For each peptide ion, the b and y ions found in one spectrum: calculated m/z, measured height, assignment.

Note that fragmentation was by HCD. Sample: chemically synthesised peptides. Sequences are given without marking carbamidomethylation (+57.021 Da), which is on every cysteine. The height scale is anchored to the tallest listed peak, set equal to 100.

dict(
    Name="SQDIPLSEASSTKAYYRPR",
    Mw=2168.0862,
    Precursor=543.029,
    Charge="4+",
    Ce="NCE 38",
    msms=[(758.381, 100, "y13(2+)"), (814.923, 39, "y14(2+)"), (650.344, 33, "y11(2+)"), (331.125, 30, "b3"), (863.450, 27, "y15(2+)"), (614.825, 24, "y10(2+)"), (216.098, 21, "b2"), (714.865, 18, "y12(2+)"), (575.969, 10, "y15(3+)"), (571.309, 8, "y9(2+)"), (272.172, 6, "y2"), (527.793, 5, "y8(2+)"), (825.437, 5, "y6"), (444.209, 4, "b4"), (175.119, 4, "y1"), (477.269, 4, "y7(2+)"), (754.399, 4, "y5"), (541.262, 3, "b5"), (410.219, 2, "y10(3+)"), (505.923, 2, "y13(3+)"), (591.336, 2, "y4"), (433.898, 2, "y11(3+)"), (708.354, 2, "b14(2+)"), (741.378, 2, "b7"), (413.222, 2, "y6(2+)"), (953.532, 2, "y7"), (1141.611, 1, "y9"), (543.618, 1, "y14(3+)"), (1054.579, 1, "y8"), (428.273, 1, "y3"), (381.209, 1, "y9(3+)"), (1228.643, 1, "y10")]
)

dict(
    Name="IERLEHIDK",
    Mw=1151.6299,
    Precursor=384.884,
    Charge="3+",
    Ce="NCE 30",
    msms=[(520.280, 100, "y8(2+)"), (262.140, 28, "y2"), (375.224, 26, "y3"), (147.113, 24, "y1"), (503.769, 21, "b8(2+)"), (389.714, 21, "b6(2+)"), (778.421, 18, "b6"), (641.362, 18, "b5"), (512.283, 16, "y4"), (455.759, 16, "y7(2+)"), (256.645, 9, "y4(2+)"), (243.134, 4, "b2"), (321.184, 3, "b5(2+)")]
)

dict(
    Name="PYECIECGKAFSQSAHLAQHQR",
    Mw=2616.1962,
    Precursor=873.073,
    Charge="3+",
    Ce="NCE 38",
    msms=[(261.123, 100, "b2"), (639.332, 88, "y5"), (752.416, 74, "y6"), (390.166, 62, "b3"), (889.475, 57, "y7"), (1262.635, 53, "y11"), (1047.544, 47, "y9"), (550.197, 45, "b4"), (175.119, 42, "y1"), (440.236, 38, "y3"), (1409.703, 36, "y12"), (1480.740, 35, "y13"), (1175.603, 33, "y10"), (303.178, 30, "y2"), (568.295, 30, "y4"), (960.512, 27, "y8"), (833.432, 14, "y15(2+)"), (445.241, 13, "y7(2+)"), (663.281, 12, "b5"), (913.447, 12, "y16(2+)"), (804.921, 12, "y14(2+)"), (740.874, 12, "y13(2+)")]
)